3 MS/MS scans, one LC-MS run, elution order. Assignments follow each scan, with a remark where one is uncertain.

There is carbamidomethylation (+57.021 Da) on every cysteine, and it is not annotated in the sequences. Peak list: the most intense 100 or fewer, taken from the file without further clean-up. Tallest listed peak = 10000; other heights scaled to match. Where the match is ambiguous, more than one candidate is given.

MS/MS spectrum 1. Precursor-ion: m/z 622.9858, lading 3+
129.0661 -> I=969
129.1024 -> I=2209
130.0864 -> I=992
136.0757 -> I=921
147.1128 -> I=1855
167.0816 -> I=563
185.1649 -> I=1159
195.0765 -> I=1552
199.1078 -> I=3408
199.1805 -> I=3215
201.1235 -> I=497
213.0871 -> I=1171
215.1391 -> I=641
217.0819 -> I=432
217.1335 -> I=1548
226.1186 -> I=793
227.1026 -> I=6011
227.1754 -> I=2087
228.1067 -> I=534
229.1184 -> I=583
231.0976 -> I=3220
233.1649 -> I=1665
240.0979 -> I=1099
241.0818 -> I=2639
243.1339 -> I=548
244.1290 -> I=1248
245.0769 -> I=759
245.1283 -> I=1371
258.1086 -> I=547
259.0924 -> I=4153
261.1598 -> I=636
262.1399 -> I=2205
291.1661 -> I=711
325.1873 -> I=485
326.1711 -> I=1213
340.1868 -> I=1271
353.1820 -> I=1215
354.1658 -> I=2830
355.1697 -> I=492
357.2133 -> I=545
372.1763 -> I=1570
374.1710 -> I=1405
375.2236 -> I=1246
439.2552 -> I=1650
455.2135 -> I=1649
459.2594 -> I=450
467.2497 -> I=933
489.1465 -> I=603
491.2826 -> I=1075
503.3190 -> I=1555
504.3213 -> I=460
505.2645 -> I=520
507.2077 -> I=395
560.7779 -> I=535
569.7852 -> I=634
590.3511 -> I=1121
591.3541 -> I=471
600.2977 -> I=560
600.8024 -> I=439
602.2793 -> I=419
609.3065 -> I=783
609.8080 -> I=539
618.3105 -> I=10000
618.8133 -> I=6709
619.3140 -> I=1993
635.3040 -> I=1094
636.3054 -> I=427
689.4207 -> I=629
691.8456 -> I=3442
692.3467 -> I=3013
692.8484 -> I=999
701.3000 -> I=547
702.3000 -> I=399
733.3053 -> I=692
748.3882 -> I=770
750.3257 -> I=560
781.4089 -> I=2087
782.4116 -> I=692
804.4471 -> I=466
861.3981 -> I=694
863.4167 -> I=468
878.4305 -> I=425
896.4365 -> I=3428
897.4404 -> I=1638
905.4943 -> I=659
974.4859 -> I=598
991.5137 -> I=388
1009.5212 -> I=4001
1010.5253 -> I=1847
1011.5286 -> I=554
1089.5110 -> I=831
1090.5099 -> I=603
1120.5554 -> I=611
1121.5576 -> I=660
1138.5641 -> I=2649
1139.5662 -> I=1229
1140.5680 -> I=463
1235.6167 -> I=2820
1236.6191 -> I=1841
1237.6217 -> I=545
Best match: EQ(deam)LIFPEIDYDKIDK
Match confidence: high
Mods: deamidation on Q2; Monoisotopic mass: 1865.9299 Da; Backbone bonds with an ion: 12 of 14
Annotated peaks:
  129.1024 y1-H2O
  130.0864 y1-NH3
  136.0757 imm(Y)
  147.1128 y1
  199.1078 int. PE-CO
  199.1805 int. LI-CO
  201.1235 int. ID-CO
  215.1391 int. Q(deam)L-CO
  217.1335 int. FP-CO
  227.1026 int. PE
  227.1754 int. LI
  228.1067 int. PE M+1
  229.1184 int. ID
  231.0976 a2
  233.1649 int. IF-CO
  241.0818 b2-H2O
  243.1339 int. Q(deam)L
  244.1290 y2-H2O
  245.1283 int. FP
  259.0924 b2
  261.1598 int. IF
  262.1399 y2
  340.1868 int. PEI
  354.1658 b3-H2O
  355.1697 b3-H2O M+1
  357.2133 y3-H2O
  372.1763 b3
  374.1710 int. FPE
  375.2236 y3
  455.2135 int. PEID
  467.2497 b4-H2O
  503.3190 y4
  504.3213 y4 M+1
  505.2645 y8^2
  507.2077 int. IDYD
  560.7779 y9-H2O^2
  569.7852 y9^2
  609.3065 y10-H2O^2
  609.8080 y10-H2O^2 M+1
  618.3105 y10^2
  618.8133 y10^2 M+1
  619.3140 y10^2 M+2
  691.8456 y11^2
  692.3467 y11^2 M+1
  692.8484 y11^2 M+2
  733.3053 int. PEIDYD
  748.3882 y12^2
  781.4089 y6
  782.4116 y6 M+1
  878.4305 y7-H2O
  896.4365 y7
  897.4404 y7 M+1
  991.5137 y8-H2O
  1009.5212 y8
  1010.5253 y8 M+1
  1011.5286 y8 M+2
  1120.5554 y9-H2O
  1121.5576 y9-H2O M+1
  1138.5641 y9
  1139.5662 y9 M+1
  1140.5680 y9 M+2
  1235.6167 y10
  1236.6191 y10 M+1
  1237.6217 y10 M+2

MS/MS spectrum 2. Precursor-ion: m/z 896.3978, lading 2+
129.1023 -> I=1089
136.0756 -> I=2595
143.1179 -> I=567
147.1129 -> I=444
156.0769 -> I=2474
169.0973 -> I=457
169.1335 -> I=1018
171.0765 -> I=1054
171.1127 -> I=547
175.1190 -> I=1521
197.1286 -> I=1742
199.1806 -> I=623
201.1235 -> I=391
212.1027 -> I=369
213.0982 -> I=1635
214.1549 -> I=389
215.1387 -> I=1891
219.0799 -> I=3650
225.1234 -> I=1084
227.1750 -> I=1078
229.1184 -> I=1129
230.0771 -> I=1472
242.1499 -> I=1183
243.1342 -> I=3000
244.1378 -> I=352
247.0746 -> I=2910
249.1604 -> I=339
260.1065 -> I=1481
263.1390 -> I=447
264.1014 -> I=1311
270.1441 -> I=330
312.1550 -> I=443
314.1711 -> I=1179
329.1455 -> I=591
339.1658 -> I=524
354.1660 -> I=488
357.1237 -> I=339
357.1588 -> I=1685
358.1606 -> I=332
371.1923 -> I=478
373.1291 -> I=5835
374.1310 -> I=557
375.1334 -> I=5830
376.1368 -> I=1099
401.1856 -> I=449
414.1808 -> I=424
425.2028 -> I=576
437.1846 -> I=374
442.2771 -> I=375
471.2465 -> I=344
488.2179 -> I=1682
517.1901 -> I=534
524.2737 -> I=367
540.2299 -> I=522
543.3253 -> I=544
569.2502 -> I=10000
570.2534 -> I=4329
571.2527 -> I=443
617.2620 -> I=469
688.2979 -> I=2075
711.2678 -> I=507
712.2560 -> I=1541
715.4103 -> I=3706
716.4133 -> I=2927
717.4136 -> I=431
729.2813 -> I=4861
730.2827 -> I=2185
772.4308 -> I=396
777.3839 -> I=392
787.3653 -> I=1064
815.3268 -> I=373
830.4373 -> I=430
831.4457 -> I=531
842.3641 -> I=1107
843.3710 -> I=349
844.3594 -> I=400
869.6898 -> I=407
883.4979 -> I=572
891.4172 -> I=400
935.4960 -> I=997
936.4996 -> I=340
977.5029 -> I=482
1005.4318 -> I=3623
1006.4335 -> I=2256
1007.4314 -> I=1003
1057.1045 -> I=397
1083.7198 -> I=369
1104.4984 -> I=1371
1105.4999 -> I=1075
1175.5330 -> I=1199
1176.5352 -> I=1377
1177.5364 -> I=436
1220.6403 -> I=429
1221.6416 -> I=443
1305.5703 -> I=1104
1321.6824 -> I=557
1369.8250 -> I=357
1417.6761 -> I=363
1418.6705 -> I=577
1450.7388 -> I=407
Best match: DMQLEAVYICPVCGH
Match confidence: very high
Mods: only the fixed ones; Monoisotopic mass: 1790.7790 Da; Backbone bonds with an ion: 12 of 14
Annotated peaks:
  136.0756 imm(Y)
  143.1179 int. AV-CO
  156.0769 y1
  169.1335 int. PV-CO
  171.1127 int. AV
  197.1286 int. PV
  213.0982 y2
  214.1549 int. QL-CO
  215.1387 int. LE-CO
  219.0799 a2
  225.1234 int. LE-H2O
  242.1499 int. QL
  243.1342 int. LE
  244.1378 int. LE M+1
  247.0746 b2
  260.1065 int. MQ
  263.1390 int. VY
  314.1711 int. LEA
  357.1237 b3-H2O
  357.1588 int. CPV
  358.1606 int. CPV M+1
  371.1923 int. QLE
  373.1291 y3
  374.1310 y3 M+1
  375.1334 b3
  376.1368 b3 M+1
  414.1808 int. PVCG
  437.1846 int. YIC
  488.2179 b4
  517.1901 int. CPVC
  569.2502 y5
  570.2534 y5 M+1
  571.2527 y5 M+2
  617.2620 b5
  688.2979 b6
  729.2813 y6
  730.2827 y6 M+1
  787.3653 b7
  842.3641 y7
  843.3710 y7 M+1
  1005.4318 y8
  1006.4335 y8 M+1
  1007.4314 y8 M+2
  1104.4984 y9
  1105.4999 y9 M+1
  1175.5330 y10
  1176.5352 y10 M+1
  1177.5364 y10 M+2

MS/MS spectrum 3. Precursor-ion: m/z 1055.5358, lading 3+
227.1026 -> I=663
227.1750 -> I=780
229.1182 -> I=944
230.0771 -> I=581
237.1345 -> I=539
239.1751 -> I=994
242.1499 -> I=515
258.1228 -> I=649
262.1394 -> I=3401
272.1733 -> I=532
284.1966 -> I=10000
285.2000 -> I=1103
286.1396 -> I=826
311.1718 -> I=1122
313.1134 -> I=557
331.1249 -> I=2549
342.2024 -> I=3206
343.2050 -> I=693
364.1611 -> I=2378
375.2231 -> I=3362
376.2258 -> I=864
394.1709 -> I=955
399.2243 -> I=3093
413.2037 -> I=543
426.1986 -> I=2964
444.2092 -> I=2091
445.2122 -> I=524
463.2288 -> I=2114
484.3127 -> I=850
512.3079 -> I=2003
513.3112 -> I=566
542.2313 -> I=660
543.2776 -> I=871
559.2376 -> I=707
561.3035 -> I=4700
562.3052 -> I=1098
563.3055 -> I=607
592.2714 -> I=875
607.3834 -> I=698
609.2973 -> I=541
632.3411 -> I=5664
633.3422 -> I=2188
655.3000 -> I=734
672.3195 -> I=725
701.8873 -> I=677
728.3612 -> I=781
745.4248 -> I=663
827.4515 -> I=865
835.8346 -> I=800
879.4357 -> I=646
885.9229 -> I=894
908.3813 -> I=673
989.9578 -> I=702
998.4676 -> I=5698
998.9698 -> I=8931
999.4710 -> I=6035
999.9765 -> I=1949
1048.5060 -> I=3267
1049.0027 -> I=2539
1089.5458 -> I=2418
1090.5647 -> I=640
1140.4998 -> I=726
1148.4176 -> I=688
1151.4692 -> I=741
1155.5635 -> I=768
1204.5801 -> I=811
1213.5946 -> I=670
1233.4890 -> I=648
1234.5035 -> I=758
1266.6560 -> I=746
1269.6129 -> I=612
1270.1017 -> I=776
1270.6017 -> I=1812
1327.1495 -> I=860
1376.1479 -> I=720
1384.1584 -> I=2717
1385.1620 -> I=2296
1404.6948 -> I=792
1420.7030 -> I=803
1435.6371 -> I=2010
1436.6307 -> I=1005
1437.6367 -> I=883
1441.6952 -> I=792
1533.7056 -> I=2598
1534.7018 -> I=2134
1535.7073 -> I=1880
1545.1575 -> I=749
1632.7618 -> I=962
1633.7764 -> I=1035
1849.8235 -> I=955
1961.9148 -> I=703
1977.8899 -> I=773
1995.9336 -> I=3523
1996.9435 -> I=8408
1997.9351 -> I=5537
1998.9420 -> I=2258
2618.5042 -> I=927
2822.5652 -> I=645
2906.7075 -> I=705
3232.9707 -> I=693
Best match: GLILDIDNTLVPEHVEEADENTIAWIDK picked at isotope +2
Match confidence: moderate
Close rivals: GLILDIDN(deam)TLVPEHVEEADENTIAWIDK picked at isotope +1 - very low
Deamidation and a 13C precursor both add about 1 Da.
Annotated peaks, assuming the first:
  262.1394 y2
  284.1966 b3
  285.2000 b3 M+1
  313.1134 int. DNT-H2O
  331.1249 int. DNT
  342.2024 int. ILD
  343.2050 int. ILD M+1
  364.1611 int. PEH
  375.2231 y3
  376.2258 y3 M+1
  444.2092 int. IDNT
  445.2122 int. IDNT M+1
  463.2288 int. VPEH
  484.3127 a5
  512.3079 b5
  513.3112 b5 M+1
  561.3035 y4
  562.3052 y4 M+1
  563.3055 y4 M+2
  592.2714 int. PEHVE
  607.3834 b6-H2O
  632.3411 y5
  633.3422 y5 M+1
  745.4248 y6
  989.9578 y17-NH3^2
  998.4676 y17^2
  998.9698 y17^2 M+1
  999.4710 y17^2 M+2
  999.9765 y17^2 M+3
  1089.5458 y9
  1204.5801 y10
  1269.6129 y22^2
  1533.7056 y13
  1534.7018 y13 M+1
  1535.7073 y13 M+2
  1632.7618 y14
  1633.7764 y14 M+1
  1995.9336 y17
  1996.9435 y17 M+1
  1997.9351 y17 M+2
  1998.9420 y17 M+3

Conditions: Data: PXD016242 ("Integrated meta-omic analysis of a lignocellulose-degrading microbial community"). The sample: organism: SEM1b microbial consortium (Ruminiclostridium thermocellum, Coprothermobacter proteolyticus, Methanothermobacter thermautotrophicus and others); material: cells from culture; medium: spruce cellulose medium; time: 13 h. Enzyme used for proteolysis: trypsin. Mass spectrometer Q Exactive, fragmentation HCD.